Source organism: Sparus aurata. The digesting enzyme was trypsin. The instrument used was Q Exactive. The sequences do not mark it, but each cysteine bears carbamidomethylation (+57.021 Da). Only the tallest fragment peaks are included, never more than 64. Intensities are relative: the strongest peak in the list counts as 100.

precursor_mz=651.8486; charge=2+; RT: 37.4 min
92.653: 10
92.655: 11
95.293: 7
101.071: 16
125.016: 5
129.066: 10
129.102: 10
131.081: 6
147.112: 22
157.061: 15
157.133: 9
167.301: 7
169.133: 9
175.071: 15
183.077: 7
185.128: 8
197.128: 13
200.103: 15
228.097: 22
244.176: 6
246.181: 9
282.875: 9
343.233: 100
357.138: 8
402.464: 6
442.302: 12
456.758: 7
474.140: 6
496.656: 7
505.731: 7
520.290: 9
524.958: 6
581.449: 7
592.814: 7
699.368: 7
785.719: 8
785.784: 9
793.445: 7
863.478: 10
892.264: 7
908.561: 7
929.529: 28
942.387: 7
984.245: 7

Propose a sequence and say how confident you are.
1. SSAQGTTDIVPVK - confident

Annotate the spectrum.
m/z 101.071: Imm-Q
m/z 129.102: y1-H2O+
m/z 147.112: y1+
m/z 157.061: b2-H2O+
m/z 169.133: int. VP-CO
m/z 175.071: b2+
m/z 197.128: int. VP
m/z 200.103: int. AQ
m/z 228.097: b3-H2O+
m/z 246.181: y2+
m/z 343.233: y3+
m/z 357.138: b4-NH3+
m/z 442.302: y4+
m/z 456.758: y9-NH3++
m/z 520.290: y10-H2O++
m/z 929.529: y9+

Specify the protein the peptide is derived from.
trypsin (LOC115589972, A0A671UGD5), residues 554 to 566.

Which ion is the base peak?
Assignment for m/z 343.233: y3+, i.e. the last 3 residues (PVK), charge 1+.

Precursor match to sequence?
The error is 0.0 ppm, given a calculated m/z of 651.8486.

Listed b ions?
b2.